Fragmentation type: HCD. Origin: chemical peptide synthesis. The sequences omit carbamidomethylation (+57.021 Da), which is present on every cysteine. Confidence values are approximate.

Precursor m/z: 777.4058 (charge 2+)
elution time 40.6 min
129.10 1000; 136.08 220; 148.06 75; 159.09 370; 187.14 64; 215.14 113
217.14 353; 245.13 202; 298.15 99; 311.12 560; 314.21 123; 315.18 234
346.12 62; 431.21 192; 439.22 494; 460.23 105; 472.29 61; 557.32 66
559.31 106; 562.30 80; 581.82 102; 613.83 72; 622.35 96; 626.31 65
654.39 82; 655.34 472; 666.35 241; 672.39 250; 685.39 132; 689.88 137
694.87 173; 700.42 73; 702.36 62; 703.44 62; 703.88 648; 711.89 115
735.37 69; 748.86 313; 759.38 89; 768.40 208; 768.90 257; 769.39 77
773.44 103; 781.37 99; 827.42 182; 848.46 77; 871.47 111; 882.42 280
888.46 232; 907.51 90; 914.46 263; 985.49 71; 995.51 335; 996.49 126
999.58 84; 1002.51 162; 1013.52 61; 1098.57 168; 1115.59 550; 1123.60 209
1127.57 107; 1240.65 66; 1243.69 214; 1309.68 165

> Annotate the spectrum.
148.06 [y1] | 311.12 [y2] | 439.22 [y3] | 666.35 [y5] | 781.37 [y6] | 882.42 [y7] | 995.51 [y8] | 1123.60 [y9] | 562.30 [y9++] | 1309.68 [y10] | 655.34 [y10++] | 711.89 [y11++] | 245.13 [b2] | 431.21 [b3] | 559.31 [b4] | 672.39 [b5] | 773.44 [b6] | 888.46 [b7] | 1002.51 [b8] | 1115.59 [b9] | 1243.69 [b10] | 622.35 [b10++] | 703.88 [b11++] | 985.49 [b8-NH3] | 1098.57 [b9-NH3] | 613.83 [b10-NH3++] | 694.87 [b11-H2O++] | 217.14 [a2] | 768.40 [p-H2O++] | 187.14 [internal LT-CO] | 215.14 [internal LT] | 315.18 [internal WK] | 136.08 [imm Y] | 159.09 [imm W] | 768.90 [p-H2O++ 13C]

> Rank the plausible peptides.
1. MLWKLTDNIKYE, very strong

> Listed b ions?
b2, b3, b4, b5, b6, b7, b8, b9, b10 and b11.

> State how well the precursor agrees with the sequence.
The calculated m/z is 777.4053, so the error is +0.7 ppm.

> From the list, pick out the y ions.
y1, y2, y3, y5, y6, y7, y8, y9, y10 and y11.

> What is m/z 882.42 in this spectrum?
The annotation at m/z 882.42 is y7, which stands for the last 7 residues (TDNIKYE), charge 1+.